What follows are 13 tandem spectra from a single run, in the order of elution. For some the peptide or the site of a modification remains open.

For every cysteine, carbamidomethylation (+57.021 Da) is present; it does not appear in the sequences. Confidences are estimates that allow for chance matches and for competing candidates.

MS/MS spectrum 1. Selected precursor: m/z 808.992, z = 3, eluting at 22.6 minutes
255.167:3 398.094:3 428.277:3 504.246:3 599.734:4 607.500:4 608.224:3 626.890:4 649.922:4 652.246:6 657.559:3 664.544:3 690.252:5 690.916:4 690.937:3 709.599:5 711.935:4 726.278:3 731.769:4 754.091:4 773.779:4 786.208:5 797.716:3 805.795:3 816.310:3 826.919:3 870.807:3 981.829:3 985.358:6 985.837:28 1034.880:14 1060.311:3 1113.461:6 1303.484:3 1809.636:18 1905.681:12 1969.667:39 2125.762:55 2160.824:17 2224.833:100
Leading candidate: TVVGVCAEM[Oxidation]CSHDSDCPNDQK
Certainty: high, 90%
Mods: oxidation on M9; Bond coverage: 7 of 20; Residues whose order the peaks leave open: T1-V2, A7-M9, C10-P17, N18-K21
Peak assignments: 504.246 = y(4), 599.734 = y(10)-NH3^2, 731.769 = y(12)^2, 985.358 = y(16)^2, 1034.880 = y(17)^2, 1809.636 = y(15), 1905.681 = y(16)-CH4SO, 1969.667 = y(16), 2125.762 = y(18), 2160.824 = y(19)-CH4SO, 2224.833 = y(19)

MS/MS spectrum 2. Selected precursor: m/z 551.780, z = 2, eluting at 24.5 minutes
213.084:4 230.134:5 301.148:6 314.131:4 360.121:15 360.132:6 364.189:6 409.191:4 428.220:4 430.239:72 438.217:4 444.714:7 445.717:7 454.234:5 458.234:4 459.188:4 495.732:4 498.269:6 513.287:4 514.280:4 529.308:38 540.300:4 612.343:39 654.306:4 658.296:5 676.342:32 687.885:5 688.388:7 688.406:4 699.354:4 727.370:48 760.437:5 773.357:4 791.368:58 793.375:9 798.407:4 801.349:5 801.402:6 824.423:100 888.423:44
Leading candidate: ITPDM[Oxidation]VPSAR
Certainty: very high, 99%
Mods: oxidation on M5; Bond coverage: 5 of 9; Residues whose order the peaks leave open: I1-T2, P7-R10
Peak assignments: 213.084 = int. PD, 314.131 = int. TPD, 360.121 = int. PDM[Oxidation], 430.239 = y(4), 444.714 = y(8)^2, 459.188 = int. PDM[Oxidation]V, 529.308 = y(5), 612.343 = y(6)-CH4SO, 676.342 = y(6), 727.370 = y(7)-CH4SO, 773.357 = y(7)-H2O, 791.368 = y(7), 824.423 = y(8)-CH4SO, 888.423 = y(8)

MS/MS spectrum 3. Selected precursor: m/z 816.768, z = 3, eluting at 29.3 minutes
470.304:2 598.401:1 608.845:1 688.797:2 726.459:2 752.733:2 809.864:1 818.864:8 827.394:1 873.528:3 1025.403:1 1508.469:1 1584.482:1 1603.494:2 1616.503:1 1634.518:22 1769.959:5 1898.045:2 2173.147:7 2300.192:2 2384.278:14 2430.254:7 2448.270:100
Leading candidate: FQM[Oxidation]QKPVQQTSQQFQKPVVR
Certainty: high, 90%
Mods: oxidation on M3; Bond coverage: 8 of 19; Residues whose order the peaks leave open: F1-Q2, M3-Q4, P6-T10, S11-Q13, P17-R20
Peak assignments: 470.304 = y(4), 598.401 = y(5), 608.845 = y(10)^2, 726.459 = y(6), 873.528 = y(7), 1769.959 = y(15), 1898.045 = y(16), 2173.147 = y(18), 2448.270 = precursor

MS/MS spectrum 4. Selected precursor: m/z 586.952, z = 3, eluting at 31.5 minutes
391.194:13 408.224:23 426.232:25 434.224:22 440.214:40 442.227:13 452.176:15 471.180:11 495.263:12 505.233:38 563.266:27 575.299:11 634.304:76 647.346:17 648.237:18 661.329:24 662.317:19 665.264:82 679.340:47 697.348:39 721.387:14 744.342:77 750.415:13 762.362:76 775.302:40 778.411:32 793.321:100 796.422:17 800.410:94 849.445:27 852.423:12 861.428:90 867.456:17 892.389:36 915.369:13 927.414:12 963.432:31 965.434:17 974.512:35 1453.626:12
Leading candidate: QPVTPSSVAVQCSENR
Certainty: high, 90%
Mods: only the fixed ones; Bond coverage: 7 of 15; Residues whose order the peaks leave open: Q1-T4, P5-S7, S13-R16
Peak assignments: 408.224 = b(4)-H2O, 426.232 = b(4), 442.227 = int. PSSVA, 505.233 = y(4), 648.237 = y(5)-NH3, 665.264 = y(5), 679.340 = b(7)-H2O, 697.348 = b(7), 778.411 = b(8)-H2O, 793.321 = y(6), 796.422 = b(8), 849.445 = b(9)-H2O, 867.456 = b(9), 892.389 = y(7), 963.432 = y(8)
Likely interfering peptide: SLLVQAEGTEK [z=2] - 434.224 = y(4), 563.266 = y(5), 634.304 = y(6), 762.362 = y(7), 861.428 = y(8), 974.512 = y(9)

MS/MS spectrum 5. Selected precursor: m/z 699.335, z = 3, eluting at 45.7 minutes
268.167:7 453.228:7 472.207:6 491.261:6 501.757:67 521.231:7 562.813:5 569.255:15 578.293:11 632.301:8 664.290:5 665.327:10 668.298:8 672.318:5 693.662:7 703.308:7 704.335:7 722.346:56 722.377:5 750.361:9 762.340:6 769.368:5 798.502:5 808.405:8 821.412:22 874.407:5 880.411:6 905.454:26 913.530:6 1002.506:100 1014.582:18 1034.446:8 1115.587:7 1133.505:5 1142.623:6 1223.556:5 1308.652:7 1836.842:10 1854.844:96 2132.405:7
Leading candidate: QLPDGSFKEDSAVGSSGMVGK
Certainty: high, 90%
Mods: none; Bond coverage: 7 of 20; Residues whose order the peaks leave open: Q1-L2, P3-K8, E9-A12, G17-K21
Peak assignments: 491.261 = y(5), 578.293 = y(6), 632.301 = int. PDGSFK, 665.327 = y(7), 693.662 = precursor-NH3^3, 704.335 = y(8)-H2O, 722.346 = y(8), 821.412 = y(9), 1223.556 = y(13), 1836.842 = y(19)-H2O, 1854.844 = y(19)

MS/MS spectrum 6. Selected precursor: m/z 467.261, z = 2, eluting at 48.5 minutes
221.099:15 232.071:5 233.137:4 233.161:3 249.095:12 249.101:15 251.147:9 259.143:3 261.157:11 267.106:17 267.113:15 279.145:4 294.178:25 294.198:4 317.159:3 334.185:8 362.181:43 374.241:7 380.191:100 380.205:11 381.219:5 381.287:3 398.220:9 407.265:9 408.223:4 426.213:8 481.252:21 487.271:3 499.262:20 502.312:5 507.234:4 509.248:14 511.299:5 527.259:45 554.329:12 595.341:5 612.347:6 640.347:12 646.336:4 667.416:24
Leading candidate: EHLFIFK
Certainty: very high, 98%
Mods: none; Bond coverage: 4 of 6; Residues whose order the peaks leave open: E1-H2, F6-K7
Peak assignments: 249.101 = b(2)-H2O, 251.147 = int. HL, 261.157 = int. LF, 267.106 = b(2), 294.178 = y(2), 362.181 = b(3)-H2O, 374.241 = int. LFI, 380.191 = b(3), 398.220 = int. HLF, 407.265 = y(3), 408.223 = int. FIF, 499.262 = a(4), 509.248 = b(4)-H2O, 511.299 = int. HLFI, 527.259 = b(4), 554.329 = y(4), 612.347 = a(5), 640.347 = b(5), 667.416 = y(5)

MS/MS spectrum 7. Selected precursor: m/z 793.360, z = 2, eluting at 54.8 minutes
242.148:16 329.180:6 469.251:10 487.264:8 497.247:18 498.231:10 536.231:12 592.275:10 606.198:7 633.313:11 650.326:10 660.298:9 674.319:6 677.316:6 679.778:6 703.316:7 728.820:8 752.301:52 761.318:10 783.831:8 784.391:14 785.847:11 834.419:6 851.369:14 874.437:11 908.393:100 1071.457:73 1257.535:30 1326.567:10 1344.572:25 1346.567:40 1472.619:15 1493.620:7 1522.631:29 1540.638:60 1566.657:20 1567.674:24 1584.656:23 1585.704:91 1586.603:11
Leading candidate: LQSWYGVCCGIDK
Certainty: very high, 99%
Mods: only the fixed ones; Bond coverage: 8 of 12; Residues whose order the peaks leave open: C9-K13
Peak assignments: 242.148 = b(2), 329.180 = b(3), 497.247 = b(4)-H2O, 498.231 = b(4)-NH3, 536.231 = y(9)^2, 592.275 = y(5), 752.301 = y(6), 834.419 = b(7), 851.369 = y(7), 908.393 = y(8), 1071.457 = y(9), 1257.535 = y(10), 1326.567 = y(11)-H2O, 1344.572 = y(11), 1472.619 = y(12), 1585.704 = precursor

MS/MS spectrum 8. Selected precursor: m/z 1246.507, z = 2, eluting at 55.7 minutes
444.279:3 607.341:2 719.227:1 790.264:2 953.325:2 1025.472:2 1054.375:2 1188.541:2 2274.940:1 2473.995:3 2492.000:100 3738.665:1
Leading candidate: GCAEGDEAYTSYYSDTDYPVTK
Certainty: high, 90%
Mods: only the fixed ones; Bond coverage: 9 of 21; Residues whose order the peaks leave open: G1-C2, A3-E7, S11-Y12, S14-D17, P19-K22
Peak assignments: 444.279 = y(4), 607.341 = y(5), 719.227 = b(7), 790.264 = b(8), 953.325 = b(9), 1025.472 = y(9), 1054.375 = b(10), 1188.541 = y(10), 2274.940 = y(20), 2492.000 = precursor

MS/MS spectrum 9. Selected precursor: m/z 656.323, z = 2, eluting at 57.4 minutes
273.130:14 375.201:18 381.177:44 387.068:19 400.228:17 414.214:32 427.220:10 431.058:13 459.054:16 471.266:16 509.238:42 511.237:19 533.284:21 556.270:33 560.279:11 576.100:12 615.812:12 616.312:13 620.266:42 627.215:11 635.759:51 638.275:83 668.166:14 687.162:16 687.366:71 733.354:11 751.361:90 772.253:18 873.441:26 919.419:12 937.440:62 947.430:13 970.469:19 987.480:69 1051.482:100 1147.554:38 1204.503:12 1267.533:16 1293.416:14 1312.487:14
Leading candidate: FINWIEQSM[Oxidation]K
Certainty: very high, 99%
Mods: oxidation on M9; Bond coverage: 6 of 9; Residues whose order the peaks leave open: F1-I2, S8-K10
Peak assignments: 375.201 = b(3), 381.177 = y(3), 414.214 = int. INW, 509.238 = y(4), 620.266 = y(5)-H2O, 638.275 = y(5), 687.366 = y(6)-CH4SO, 733.354 = y(6)-H2O, 751.361 = y(6), 873.441 = y(7)-CH4SO, 919.419 = y(7)-H2O, 937.440 = y(7), 987.480 = y(8)-CH4SO, 1051.482 = y(8)

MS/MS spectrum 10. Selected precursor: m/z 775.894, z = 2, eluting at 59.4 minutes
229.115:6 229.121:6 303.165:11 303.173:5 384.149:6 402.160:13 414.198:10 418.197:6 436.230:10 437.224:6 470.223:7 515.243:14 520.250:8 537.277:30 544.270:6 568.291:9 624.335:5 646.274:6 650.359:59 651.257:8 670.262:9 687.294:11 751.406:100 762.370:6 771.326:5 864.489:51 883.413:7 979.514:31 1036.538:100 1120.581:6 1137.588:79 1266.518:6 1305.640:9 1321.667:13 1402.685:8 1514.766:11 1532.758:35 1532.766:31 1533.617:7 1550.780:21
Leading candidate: LDGQTGDLTITNFR
Certainty: very high, 99%
Mods: none; Bond coverage: 9 of 13; Residues whose order the peaks leave open: L1-D2, G3-Q4, N12-R14
Peak assignments: 229.121 = b(2), 402.160 = int. DGQT, 414.198 = b(4), 436.230 = y(3), 515.243 = b(5), 520.250 = y(4)-NH3, 537.277 = y(4), 650.359 = y(5), 670.262 = b(7)-NH3, 687.294 = b(7), 751.406 = y(6), 864.489 = y(7), 883.413 = b(9)-H2O, 979.514 = y(8), 1036.538 = y(9), 1137.588 = y(10), 1305.640 = y(12)-NH3, 1550.780 = precursor

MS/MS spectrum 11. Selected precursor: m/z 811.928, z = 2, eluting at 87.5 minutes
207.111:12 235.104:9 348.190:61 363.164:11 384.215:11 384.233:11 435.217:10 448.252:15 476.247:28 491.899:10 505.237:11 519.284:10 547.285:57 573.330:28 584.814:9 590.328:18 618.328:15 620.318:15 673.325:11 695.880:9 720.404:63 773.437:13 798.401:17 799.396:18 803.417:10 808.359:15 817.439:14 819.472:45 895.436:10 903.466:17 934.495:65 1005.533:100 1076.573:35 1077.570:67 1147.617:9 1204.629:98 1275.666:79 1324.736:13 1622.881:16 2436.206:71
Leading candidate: AYLAGAAADVFEIGVR
Certainty: very high, 99%
Mods: none; Bond coverage: 10 of 15; Residues whose order the peaks leave open: A1-Y2, E12-R16
Peak assignments: 207.111 = a(2), 235.104 = b(2), 348.190 = b(3), 448.252 = a(5), 476.247 = b(5), 547.285 = b(6), 573.330 = y(5), 590.328 = a(7), 618.328 = b(7), 720.404 = y(6), 803.417 = precursor-NH3^2, 819.472 = y(7), 903.466 = b(10), 934.495 = y(8), 1005.533 = y(9), 1076.573 = y(10), 1147.617 = y(11), 1204.629 = y(12), 1275.666 = y(13)

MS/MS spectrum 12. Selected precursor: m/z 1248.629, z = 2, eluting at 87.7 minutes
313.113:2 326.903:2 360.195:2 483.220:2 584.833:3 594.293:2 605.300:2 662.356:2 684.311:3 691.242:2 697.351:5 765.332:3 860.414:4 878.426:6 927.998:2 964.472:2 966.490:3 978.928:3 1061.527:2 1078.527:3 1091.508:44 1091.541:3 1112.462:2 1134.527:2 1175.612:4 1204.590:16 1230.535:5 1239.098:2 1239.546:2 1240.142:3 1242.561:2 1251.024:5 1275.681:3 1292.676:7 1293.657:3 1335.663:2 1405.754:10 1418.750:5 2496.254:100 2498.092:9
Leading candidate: GLQSDTLYTVTLIPVYAEGDGQR
Certainty: low, 60%
Peak assignments: 360.195 = y(3), 483.220 = b(5)-H2O, 594.293 = y(11)-NH3^2, 697.351 = b(7)-H2O, 860.414 = b(8)-H2O, 878.426 = b(8), 1061.527 = b(10)-NH3, 1078.527 = b(10), 1091.508 = y(10), 1204.590 = y(11), 1240.142 = precursor-NH3^2, 1292.676 = b(12), 1405.754 = b(13), 1418.750 = y(13), 2496.254 = precursor

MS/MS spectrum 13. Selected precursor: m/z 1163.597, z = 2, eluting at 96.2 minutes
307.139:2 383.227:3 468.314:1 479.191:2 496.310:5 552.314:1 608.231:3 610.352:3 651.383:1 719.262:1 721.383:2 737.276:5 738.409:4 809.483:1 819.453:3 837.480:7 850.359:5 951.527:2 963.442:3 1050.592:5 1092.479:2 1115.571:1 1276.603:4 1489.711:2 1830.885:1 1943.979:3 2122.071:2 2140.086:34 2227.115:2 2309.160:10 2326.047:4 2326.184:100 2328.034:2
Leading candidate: VSPVINQVNVLAELLEEGDCK
Certainty: very high, 99%
Mods: only the fixed ones; Bond coverage: 16 of 20; Residues whose order the peaks leave open: P3-V4, L11-A12, G18-D19, C20-K21
Peak assignments: 307.139 = y(2), 383.227 = b(4), 468.314 = a(5), 479.191 = y(4), 496.310 = b(5), 552.314 = int. PVINQ, 608.231 = y(5), 610.352 = b(6), 651.383 = int. PVINQV, 719.262 = y(6)-H2O, 721.383 = b(7)-NH3, 737.276 = y(6), 738.409 = b(7), 809.483 = a(8), 837.480 = b(8), 850.359 = y(7), 951.527 = b(9), 963.442 = y(8), 1050.592 = b(10), 1092.479 = y(9), 1276.603 = y(11), 1489.711 = y(13), 1830.885 = y(16), 1943.979 = y(17), 2122.071 = y(19)-H2O, 2140.086 = y(19), 2227.115 = y(20), 2326.184 = precursor

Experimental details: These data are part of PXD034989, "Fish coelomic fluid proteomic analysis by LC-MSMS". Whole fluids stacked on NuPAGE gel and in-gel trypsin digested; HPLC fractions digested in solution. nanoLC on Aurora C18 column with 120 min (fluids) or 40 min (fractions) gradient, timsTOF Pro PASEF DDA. The digesting enzyme was trypsin. Spectra were acquired on timsTOF Pro.